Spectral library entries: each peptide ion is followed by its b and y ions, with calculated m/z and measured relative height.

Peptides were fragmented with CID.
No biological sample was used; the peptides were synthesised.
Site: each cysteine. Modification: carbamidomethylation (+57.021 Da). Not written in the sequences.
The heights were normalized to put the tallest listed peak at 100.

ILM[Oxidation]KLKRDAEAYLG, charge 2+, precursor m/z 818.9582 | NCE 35
mz 1285.730 intensity 2 = b11
mz 1263.706 intensity 2 = y11
mz 1214.693 intensity 3 = b10
mz 1135.611 intensity 3 = y10
mz 1085.650 intensity 3 = b9
mz 1022.527 intensity 6 = y9
mz 1014.613 intensity 6 = b8
mz 894.432 intensity 6 = y8
mz 781.442 intensity 100 = b13²⁺
mz 762.416 intensity 3 = y13²⁺
mz 743.485 intensity 31 = b6
mz 724.900 intensity 79 = b12²⁺
mz 705.874 intensity 5 = y12²⁺
mz 643.368 intensity 16 = b11²⁺
mz 632.356 intensity 2 = y11²⁺
mz 623.304 intensity 2 = y6
mz 615.390 intensity 5 = b5
mz 607.850 intensity 10 = b10²⁺
mz 552.266 intensity 2 = y5
mz 543.329 intensity 3 = b9²⁺
mz 502.306 intensity 2 = b4
mz 423.224 intensity 2 = y4
mz 374.211 intensity 2 = b3

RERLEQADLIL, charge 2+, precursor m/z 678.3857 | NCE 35
mz 1070.620 intensity 2 = y9
mz 612.838 intensity 19 = b10²⁺
mz 556.296 intensity 17 = b9²⁺
mz 499.754 intensity 100 = b8²⁺
mz 442.252 intensity 3 = b3
mz 406.722 intensity 2 = b6²⁺
mz 342.693 intensity 3 = b5²⁺
mz 286.151 intensity 2 = b2

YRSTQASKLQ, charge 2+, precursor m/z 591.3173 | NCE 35
mz 1035.558 intensity 26 = b9
mz 1018.564 intensity 3 = y9
mz 922.474 intensity 52 = b8
mz 862.463 intensity 4 = y8
mz 794.379 intensity 28 = b7
mz 775.431 intensity 1 = y7
mz 707.347 intensity 20 = b6
mz 674.383 intensity 1 = y6
mz 636.310 intensity 13 = b5
mz 546.325 intensity 14 = y5
mz 518.283 intensity 100 = b9²⁺
mz 509.786 intensity 12 = y9²⁺
mz 508.251 intensity 6 = b4
mz 475.287 intensity 7 = y4
mz 461.741 intensity 16 = b8²⁺
mz 388.255 intensity 8 = y3
mz 354.177 intensity 2 = b6²⁺
mz 320.172 intensity 4 = b2
mz 273.666 intensity 1 = y5²⁺
mz 260.160 intensity 18 = y2

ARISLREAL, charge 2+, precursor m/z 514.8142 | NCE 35
mz 801.483 intensity 100 = y7
mz 688.399 intensity 67 = y6
mz 601.367 intensity 17 = y5
mz 541.346 intensity 22 = b5
mz 488.283 intensity 17 = y4
mz 479.296 intensity 17 = y8²⁺
mz 449.267 intensity 61 = b8²⁺
mz 428.262 intensity 17 = b4
mz 413.748 intensity 83 = b7²⁺
mz 349.227 intensity 44 = b6²⁺
mz 341.230 intensity 11 = b3
mz 228.146 intensity 22 = b2
mz 203.139 intensity 11 = y2

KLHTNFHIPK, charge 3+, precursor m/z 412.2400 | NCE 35
mz 856.468 intensity 7 = y7
mz 755.420 intensity 2 = y6
mz 641.377 intensity 10 = y5
mz 553.809 intensity 74 = y9²⁺
mz 544.804 intensity 38 = b9²⁺
mz 497.267 intensity 100 = y8²⁺
mz 496.277 intensity 57 = b8²⁺
mz 494.309 intensity 17 = y4
mz 480.293 intensity 2 = b4
mz 439.735 intensity 29 = b7²⁺
mz 428.737 intensity 29 = y7²⁺
mz 379.245 intensity 12 = b3
mz 378.214 intensity 2 = y6²⁺
mz 371.206 intensity 10 = b6²⁺
mz 357.250 intensity 29 = y3
mz 321.192 intensity 12 = y5²⁺
mz 297.672 intensity 7 = b5²⁺
mz 247.658 intensity 12 = y4²⁺
mz 244.166 intensity 52 = y2
mz 242.186 intensity 7 = b2
mz 147.113 intensity 10 = y1

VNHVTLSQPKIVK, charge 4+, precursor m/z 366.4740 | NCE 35
mz 609.354 intensity 4 = b11²⁺
mz 584.413 intensity 3 = y5
mz 556.856 intensity 3 = y10²⁺
mz 507.321 intensity 8 = y9²⁺
mz 456.797 intensity 12 = y8²⁺
mz 455.273 intensity 100 = y12³⁺
mz 450.246 intensity 29 = b4
mz 440.238 intensity 1 = b8²⁺
mz 417.259 intensity 7 = y11³⁺
mz 400.255 intensity 12 = y7²⁺
mz 351.178 intensity 4 = b3
mz 338.550 intensity 2 = y9³⁺
mz 304.867 intensity 1 = y8³⁺
mz 276.150 intensity 2 = b5²⁺
mz 267.173 intensity 1 = y7³⁺
mz 244.184 intensity 1 = y4²⁺
mz 225.627 intensity 2 = b4²⁺
mz 147.113 intensity 1 = y1

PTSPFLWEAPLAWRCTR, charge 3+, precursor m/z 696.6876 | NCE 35
mz 996.001 intensity 25 = y16²⁺
mz 958.467 intensity 1 = b8
mz 945.478 intensity 93 = y15²⁺
mz 901.962 intensity 100 = y14²⁺
mz 853.435 intensity 10 = y13²⁺
mz 829.424 intensity 2 = b7
mz 779.901 intensity 17 = y12²⁺
mz 723.359 intensity 17 = y11²⁺
mz 643.345 intensity 3 = b6
mz 565.798 intensity 11 = y9²⁺
mz 530.261 intensity 3 = b5
mz 286.140 intensity 4 = b3

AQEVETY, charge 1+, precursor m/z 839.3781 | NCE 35
mz 658.304 intensity 100 = b6
mz 640.282 intensity 60 = y5
mz 557.257 intensity 57 = b5
mz 511.240 intensity 13 = y4
mz 428.214 intensity 34 = b4
mz 412.171 intensity 7 = y3
mz 329.146 intensity 15 = b3
mz 283.129 intensity 4 = y2

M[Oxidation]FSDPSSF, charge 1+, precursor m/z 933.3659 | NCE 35
mz 786.330 intensity 4 = y7
mz 768.287 intensity 100 = b7
mz 681.255 intensity 28 = b6
mz 639.262 intensity 14 = y6
mz 594.223 intensity 4 = b5
mz 552.230 intensity 19 = y5
mz 497.170 intensity 47 = b4
mz 437.203 intensity 88 = y4
mz 382.143 intensity 3 = b3
mz 295.111 intensity 6 = b2

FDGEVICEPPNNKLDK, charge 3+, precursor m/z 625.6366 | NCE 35
mz 1054.553 intensity 2 = y9
mz 950.392 intensity 4 = b8
mz 925.510 intensity 5 = y8
mz 864.898 intensity 23 = b15²⁺
mz 828.457 intensity 1 = y7
mz 821.350 intensity 1 = b7
mz 807.385 intensity 100 = b14²⁺
mz 778.393 intensity 7 = y13²⁺
mz 731.405 intensity 1 = y6
mz 713.872 intensity 50 = y12²⁺
mz 664.337 intensity 54 = y11²⁺
mz 661.319 intensity 3 = b6
mz 617.362 intensity 10 = y5
mz 607.795 intensity 22 = y10²⁺
mz 548.235 intensity 6 = b5
mz 527.780 intensity 3 = y9²⁺
mz 503.319 intensity 2 = y4
mz 463.259 intensity 18 = y8²⁺
mz 449.167 intensity 6 = b4
mz 414.732 intensity 2 = y7²⁺
mz 375.224 intensity 2 = y3
mz 320.124 intensity 2 = b3
mz 263.103 intensity 10 = b2
mz 262.140 intensity 1 = y2

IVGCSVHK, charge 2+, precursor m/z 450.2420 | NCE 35
mz 786.393 intensity 7 = y7
mz 753.371 intensity 7 = b7
mz 687.324 intensity 100 = y6
mz 630.303 intensity 2 = y5
mz 616.312 intensity 1 = b6
mz 470.272 intensity 1 = y4
mz 430.212 intensity 2 = b4
mz 393.700 intensity 15 = y7²⁺
mz 344.166 intensity 9 = y6²⁺
mz 284.172 intensity 2 = y2
mz 270.181 intensity 1 = b3
mz 213.160 intensity 15 = b2